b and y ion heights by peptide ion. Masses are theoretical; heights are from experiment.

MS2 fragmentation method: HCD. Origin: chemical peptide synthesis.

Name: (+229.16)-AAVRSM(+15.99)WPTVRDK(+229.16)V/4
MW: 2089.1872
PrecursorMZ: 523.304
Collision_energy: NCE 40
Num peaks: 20
118.09 3 y1
301.21 11 b1
314.21 25 b4 2+
348.55 3 y7 3+
357.73 6 b5 2+
372.24 37 b2
373.74 5 y4 2+
423.27 18 y5 2+
431.24 9 b6 2+
471.31 23 b3
473.80 15 y6 2+
475.34 35 y2
522.32 100 y7 2+
524.28 17 b7 2+
539.29 4 b12 3+
590.37 29 y3
597.34 3 y13 3+
615.36 31 y8 2+
688.88 3 y9 2+
1043.64 4 y7

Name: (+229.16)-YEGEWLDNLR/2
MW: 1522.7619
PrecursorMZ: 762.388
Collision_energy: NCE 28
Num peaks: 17
175.12 25 y1
288.20 5 y2
393.23 17 b1
402.25 100 y3
517.27 5 y4
522.28 25 b2
579.30 5 b3
630.36 5 y5
708.34 36 b4
816.44 21 y6
894.42 18 b5
1002.50 25 y8
1007.50 12 b6
1122.53 65 b7
1131.54 14 y9
1236.57 12 b8
1349.66 10 b9

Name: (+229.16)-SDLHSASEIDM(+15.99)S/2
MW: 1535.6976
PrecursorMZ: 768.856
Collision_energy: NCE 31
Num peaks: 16
253.09 19 y2
368.11 15 y3
420.72 17 b6 2+
432.23 27 b2
464.24 18 b7 2+
528.76 84 b8 2+
545.31 16 b3
585.30 14 b9 2+
642.82 100 b10 2+
682.37 39 b4
716.33 21 b11 2+
840.44 24 b6
927.47 16 b7
1056.52 43 b8
1169.60 20 b9
1284.63 18 b10

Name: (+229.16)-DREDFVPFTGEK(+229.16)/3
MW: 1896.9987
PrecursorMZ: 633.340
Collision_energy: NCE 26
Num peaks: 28
251.15 2 b2 2+
315.67 4 b3 2+
332.20 6 y4 2+
345.20 3 b1
373.19 100 b4 2+
376.28 16 y1
405.73 2 y5 2+
446.72 28 b5 2+
454.26 73 y6 2+
496.26 91 b6 2+
503.79 3 y7 2+
505.32 8 y2
544.78 25 b7 2+
562.34 40 y3
618.32 31 b8 2+
663.39 43 y4
668.84 21 b9 2+
697.35 5 b10 2+
745.37 3 b4
761.87 5 b11 2+
777.41 2 y11 2+
810.46 12 y5
892.44 5 b5
907.51 38 y6
991.50 27 b6
1006.58 2 y7
1153.65 10 y8
1235.63 2 b8

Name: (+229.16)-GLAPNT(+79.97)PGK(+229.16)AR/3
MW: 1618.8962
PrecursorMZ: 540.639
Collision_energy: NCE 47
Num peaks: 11
175.12 43 y1
246.16 6 y2
287.19 39 b1
302.21 1 y3 2+
330.72 4 y4 2+
379.25 79 y5 2+
400.28 76 b2
471.31 100 b3
660.44 4 y4
682.41 16 b5
757.49 12 y5

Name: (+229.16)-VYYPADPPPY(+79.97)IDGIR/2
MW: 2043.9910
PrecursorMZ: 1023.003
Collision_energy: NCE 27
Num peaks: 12
175.12 3 y1
329.24 9 b1
345.22 16 y3
492.30 10 b2
655.37 19 b3
823.46 2 b5
913.42 1 y7
938.48 100 b6
1010.47 2 y8
1107.52 96 y9
1390.64 6 y12
1700.78 1 b12

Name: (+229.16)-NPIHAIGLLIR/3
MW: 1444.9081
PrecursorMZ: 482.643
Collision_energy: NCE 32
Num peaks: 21
175.12 11 y1
288.20 2 y2
344.21 45 b1
346.21 92 b4 2+
381.73 48 b5 2+
401.29 4 y3
438.27 5 b6 2+
441.27 14 b2
446.79 22 y8 2+
466.78 12 b7 2+
514.37 6 y4
523.32 5 b8 2+
551.86 2 y10 2+
554.35 100 b3
571.39 58 y5
579.86 2 b9 2+
684.48 54 y6
691.41 5 b4
755.51 68 y7
762.45 2 b5
892.57 24 y8